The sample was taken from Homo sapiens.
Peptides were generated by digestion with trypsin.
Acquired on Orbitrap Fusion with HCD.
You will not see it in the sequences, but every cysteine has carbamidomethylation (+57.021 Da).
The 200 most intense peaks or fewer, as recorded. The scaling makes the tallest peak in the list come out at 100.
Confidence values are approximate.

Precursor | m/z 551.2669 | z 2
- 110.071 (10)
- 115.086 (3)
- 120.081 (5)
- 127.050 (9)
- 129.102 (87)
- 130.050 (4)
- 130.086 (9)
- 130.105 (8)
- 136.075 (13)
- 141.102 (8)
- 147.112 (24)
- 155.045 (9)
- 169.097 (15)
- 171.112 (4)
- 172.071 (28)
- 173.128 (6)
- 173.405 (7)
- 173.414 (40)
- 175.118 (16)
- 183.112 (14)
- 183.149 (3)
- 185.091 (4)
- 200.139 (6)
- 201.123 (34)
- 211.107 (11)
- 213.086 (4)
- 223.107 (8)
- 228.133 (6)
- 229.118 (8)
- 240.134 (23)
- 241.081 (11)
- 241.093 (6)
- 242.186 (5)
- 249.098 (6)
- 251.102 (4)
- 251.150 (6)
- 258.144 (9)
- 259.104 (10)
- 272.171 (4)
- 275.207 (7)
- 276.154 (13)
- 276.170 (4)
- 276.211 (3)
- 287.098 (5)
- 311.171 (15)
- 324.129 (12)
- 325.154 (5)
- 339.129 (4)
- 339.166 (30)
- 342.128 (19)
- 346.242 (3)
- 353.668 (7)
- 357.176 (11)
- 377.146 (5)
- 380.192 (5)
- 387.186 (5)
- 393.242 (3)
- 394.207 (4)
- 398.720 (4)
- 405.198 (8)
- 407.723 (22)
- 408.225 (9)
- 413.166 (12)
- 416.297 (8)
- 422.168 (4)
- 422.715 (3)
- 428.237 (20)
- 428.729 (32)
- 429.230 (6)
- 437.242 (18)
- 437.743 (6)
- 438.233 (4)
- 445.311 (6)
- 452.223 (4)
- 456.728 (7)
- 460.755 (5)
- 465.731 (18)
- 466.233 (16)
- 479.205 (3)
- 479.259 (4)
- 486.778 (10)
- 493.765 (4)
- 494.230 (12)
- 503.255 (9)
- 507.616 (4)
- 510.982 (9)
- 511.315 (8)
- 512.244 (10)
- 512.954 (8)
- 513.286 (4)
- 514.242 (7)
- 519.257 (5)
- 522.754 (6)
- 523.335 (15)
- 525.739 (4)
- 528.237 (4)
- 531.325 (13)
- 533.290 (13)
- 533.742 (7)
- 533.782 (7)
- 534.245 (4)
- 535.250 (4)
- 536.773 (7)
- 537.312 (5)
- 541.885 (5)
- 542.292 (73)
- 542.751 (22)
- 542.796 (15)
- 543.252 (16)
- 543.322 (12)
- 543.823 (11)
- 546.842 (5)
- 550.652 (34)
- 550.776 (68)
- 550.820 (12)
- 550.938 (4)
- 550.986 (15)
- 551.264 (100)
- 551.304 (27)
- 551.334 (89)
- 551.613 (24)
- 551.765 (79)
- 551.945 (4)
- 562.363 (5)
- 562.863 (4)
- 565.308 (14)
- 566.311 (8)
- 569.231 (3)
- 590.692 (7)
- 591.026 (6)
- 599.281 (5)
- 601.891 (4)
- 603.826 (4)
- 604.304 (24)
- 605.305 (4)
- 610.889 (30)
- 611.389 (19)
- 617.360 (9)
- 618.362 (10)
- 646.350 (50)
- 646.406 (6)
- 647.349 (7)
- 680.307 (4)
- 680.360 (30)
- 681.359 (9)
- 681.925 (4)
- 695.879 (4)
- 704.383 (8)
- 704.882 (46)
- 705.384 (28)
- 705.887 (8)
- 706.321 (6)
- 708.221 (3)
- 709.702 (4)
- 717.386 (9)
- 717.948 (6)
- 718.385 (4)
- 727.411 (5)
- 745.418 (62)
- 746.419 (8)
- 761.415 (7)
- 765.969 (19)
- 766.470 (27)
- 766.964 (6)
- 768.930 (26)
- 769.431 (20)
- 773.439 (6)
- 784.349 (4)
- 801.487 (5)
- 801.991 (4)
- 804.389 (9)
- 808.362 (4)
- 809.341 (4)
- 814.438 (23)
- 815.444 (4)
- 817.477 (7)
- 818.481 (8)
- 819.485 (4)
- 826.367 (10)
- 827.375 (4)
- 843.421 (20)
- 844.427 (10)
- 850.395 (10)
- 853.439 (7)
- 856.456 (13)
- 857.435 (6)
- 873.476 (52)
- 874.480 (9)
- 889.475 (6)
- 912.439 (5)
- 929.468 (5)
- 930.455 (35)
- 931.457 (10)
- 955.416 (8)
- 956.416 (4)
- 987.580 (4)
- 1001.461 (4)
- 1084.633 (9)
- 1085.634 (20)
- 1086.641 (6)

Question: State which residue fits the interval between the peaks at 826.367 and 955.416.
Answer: The difference is 129.049, which corresponds to glutamate (E), residue mass 129.043.

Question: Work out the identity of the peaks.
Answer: [(120.08, "immonium F"), (129.10, "y1-H2O"), (130.09, "y1-NH3"), (130.11, "y1-H2O iso1"), (136.08, "immonium Y"), (147.11, "y1"), (155.05, "b2-NH3"), (172.07, "b2"), (241.09, "b3-H2O"), (258.14, "y2-H2O"), (259.10, "b3"), (276.15, "y2"), (387.19, "y3-H2O"), (405.20, "y3"), (422.17, "b4"), (456.73, "y7-H2O 2+"), (465.73, "y7 2+"), (466.23, "y7 2+ iso1"), (514.24, "y8-NH3 2+"), (522.75, "y8 2+"), (533.29, "y4"), (542.75, "precursor-NH3 2+"), (543.25, "precursor-NH3 2+ iso1"), (551.26, "precursor 2+"), (569.23, "b5"), (680.31, "b6-NH3"), (680.36, "y5"), (681.36, "y5 iso1"), (808.36, "b7-H2O"), (809.34, "b7-NH3"), (826.37, "b7"), (827.38, "b7 iso1"), (843.42, "y6"), (844.43, "y6 iso1"), (912.44, "y7-H2O"), (930.46, "y7"), (931.46, "y7 iso1"), (955.42, "b8"), (956.42, "b8 iso1")]

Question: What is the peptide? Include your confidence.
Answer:
  GNSYFKEEK: 0.99

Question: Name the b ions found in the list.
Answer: b2, b3, b4, b5, b7 and b8.